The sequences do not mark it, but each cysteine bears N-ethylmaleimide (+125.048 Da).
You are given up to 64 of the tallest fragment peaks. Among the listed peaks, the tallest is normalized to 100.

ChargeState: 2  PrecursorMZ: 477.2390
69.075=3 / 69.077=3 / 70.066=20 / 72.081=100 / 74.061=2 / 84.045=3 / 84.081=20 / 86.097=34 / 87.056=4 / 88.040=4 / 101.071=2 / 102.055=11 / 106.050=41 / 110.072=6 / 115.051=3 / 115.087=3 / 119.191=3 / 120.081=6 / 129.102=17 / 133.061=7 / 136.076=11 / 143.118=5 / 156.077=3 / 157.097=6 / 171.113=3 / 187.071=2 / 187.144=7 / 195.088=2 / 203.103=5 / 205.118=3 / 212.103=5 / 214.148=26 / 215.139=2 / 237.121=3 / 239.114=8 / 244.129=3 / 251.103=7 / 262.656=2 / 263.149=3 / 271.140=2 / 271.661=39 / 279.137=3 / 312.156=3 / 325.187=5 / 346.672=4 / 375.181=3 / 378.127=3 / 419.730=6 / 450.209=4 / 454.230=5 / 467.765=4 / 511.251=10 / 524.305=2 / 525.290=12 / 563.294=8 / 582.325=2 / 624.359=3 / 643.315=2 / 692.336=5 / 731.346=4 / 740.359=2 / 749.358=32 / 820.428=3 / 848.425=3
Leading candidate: THPNIEGVS (prob. 99%)
Mods: none; Theoretical neutral mass: 952.4614 Da; Explained intensity: 63%; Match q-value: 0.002; From protein: Plectin/eS10 N-terminal domain-containing protein (rps-10, O01869); Species: Caenorhabditis elegans; Neutral mass: 952.463 Da; Order not shown by the fragments: T1-H2, P3-N4
Assigned peaks: 72.081 is imm V; 106.050 is y1; 86.097 is imm L/I; 749.358 is b7; 70.066 is imm P; 129.102 is int. GV-CO; 102.055 is imm E; 511.251 is int. PNIEG; 239.114 is b2; 563.294 is b5; 157.097 is int. GV; 110.072 is imm H; 454.230 is int. PNIE; 692.336 is b6; 325.187 is int. PNI; 212.103 is int. PN; 346.672 is b6^2+; 88.040 is y1-H2O; 87.056 is imm N; 450.209 is b4; 731.346 is b7-H2O; 84.045 is imm E-H2O; 205.118 is y2; 375.181 is b7^2+; 244.129 is y3-H2O; 848.425 is b8; 820.428 is a8; 74.061 is a1; 187.071 is int. EG

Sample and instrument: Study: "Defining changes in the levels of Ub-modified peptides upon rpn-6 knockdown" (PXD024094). The origin of the sample is Caenorhabditis elegans. Study of how proteasome loss changes ubiquitinated peptides in young adult Caenorhabditis elegans. Day-5 adult worms were fed control vector RNAi or rpn-6 RNAi, and diGly-modified peptides were enriched and quantified label-free. Sample conditions: material: whole worms; genotype: wild type; time: day 5 of adulthood; extract: diGly (K-ε-GG) peptide enrichment; treatment: rpn-6 RNAi. The digest was prepared with trypsin. Recorded with HCD fragmentation (instrument: Q Exactive HF).